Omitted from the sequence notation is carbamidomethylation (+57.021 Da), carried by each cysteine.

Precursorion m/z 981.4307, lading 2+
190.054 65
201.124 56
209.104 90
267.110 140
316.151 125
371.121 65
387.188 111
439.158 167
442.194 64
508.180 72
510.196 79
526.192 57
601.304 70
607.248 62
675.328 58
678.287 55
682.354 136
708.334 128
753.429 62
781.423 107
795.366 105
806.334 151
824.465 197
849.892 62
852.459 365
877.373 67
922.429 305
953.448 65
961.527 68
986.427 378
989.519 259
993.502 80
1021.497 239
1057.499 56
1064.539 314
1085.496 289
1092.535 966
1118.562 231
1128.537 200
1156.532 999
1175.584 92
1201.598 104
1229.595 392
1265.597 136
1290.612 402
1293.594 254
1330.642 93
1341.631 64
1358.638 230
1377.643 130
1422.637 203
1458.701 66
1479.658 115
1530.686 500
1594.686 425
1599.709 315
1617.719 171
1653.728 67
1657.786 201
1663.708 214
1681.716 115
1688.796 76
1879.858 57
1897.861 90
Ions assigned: 806.334 y7 | 877.373 y8 | 1657.786 y15 | 190.054 b1 | 986.427 b8 | 1085.496 b9 | 1156.532 b10 | 1293.594 b11 | 1422.637 b12 | 1479.658 b13 | 1594.686 b14 | 1681.716 b15 | 922.429 b8-CH4SO | 1021.497 b9-CH4SO | 1092.535 b10-CH4SO | 1229.595 b11-CH4SO | 1358.638 b12-CH4SO | 1530.686 b14-CH4SO | 1617.719 b15-CH4SO | 1663.708 b15-H2O | 1057.499 a9 | 1128.537 a10 | 1265.597 a11 | 1653.728 a15 | 439.158 internal HEGD | 682.354 internal PIREGE
Possible sequences:
  [Acetyl]-M[Oxidation]DPIREGEVAHEGDSVY: 0.99
Theoretical neutral mass: 1960.8473 Da; Backbone bonds with an ion: 10 of 16; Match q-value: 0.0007; Source protein: Cyclin-dependent kinase 1 (cdk-1, P34556); Organism: Caenorhabditis elegans; Stretches of unproven order: P3-E8, V16-Y17

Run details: Source species: Caenorhabditis elegans. Recorded for this sample: strain: syp-4::ha(ie29); gfp::cosa-1(meIs8); genotype: HA-tagged SYP-4, GFP-tagged COSA-1; material: meiotic nuclei from germline; time: young adult (48 hours after L1); medium: peptone-enriched nematode growth medium with E. coli OP50; treatment: bait: anti-HA antibody (SYP-4::HA); extract: anti-HA immunoprecipitation, in-gel digestion. Digestion: chymotrypsin.